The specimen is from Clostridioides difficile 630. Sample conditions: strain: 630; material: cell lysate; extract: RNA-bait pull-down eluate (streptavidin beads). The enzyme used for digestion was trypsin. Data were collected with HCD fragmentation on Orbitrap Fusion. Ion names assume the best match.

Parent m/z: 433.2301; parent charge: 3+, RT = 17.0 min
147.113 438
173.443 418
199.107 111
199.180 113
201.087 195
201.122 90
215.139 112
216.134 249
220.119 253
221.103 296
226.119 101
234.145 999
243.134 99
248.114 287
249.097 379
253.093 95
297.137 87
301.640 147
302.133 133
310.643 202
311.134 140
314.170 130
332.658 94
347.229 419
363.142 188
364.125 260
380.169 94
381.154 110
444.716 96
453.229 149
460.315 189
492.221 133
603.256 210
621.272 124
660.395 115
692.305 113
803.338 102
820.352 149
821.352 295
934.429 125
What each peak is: 147.113 = y1 +K, 234.145 = y2 +S, 347.229 = y3 +I, 460.315 = y4 +I, 660.395 = y6 +AE, 381.154 = b3 +QHD, 216.134 = y2-H2O, 248.114 = b2-H2O, 249.097 = b2-NH3, 363.142 = b3-H2O, 364.125 = b3-NH3, 492.221 = b4-NH3, 621.272 = b5-NH3, 310.643 = b5-H2O++, 311.134 = b5-NH3++, 692.305 = b6-NH3, 820.352 = b7-H2O, 821.352 = b7-NH3, 934.429 = b8-NH3, 201.087 = int(EA), 201.122 = int(IS), 215.139 = int(EI-CO), 243.134 = int(EI), 253.093 = int(HD), 314.170 = int(AEI)
Putative peptide: QHDKEAEIISK [0.99]
Modified residues: none | Observed mass: 1296.668 Da | Stretches of unproven order: Q1-D3, K4-E5, A6-E7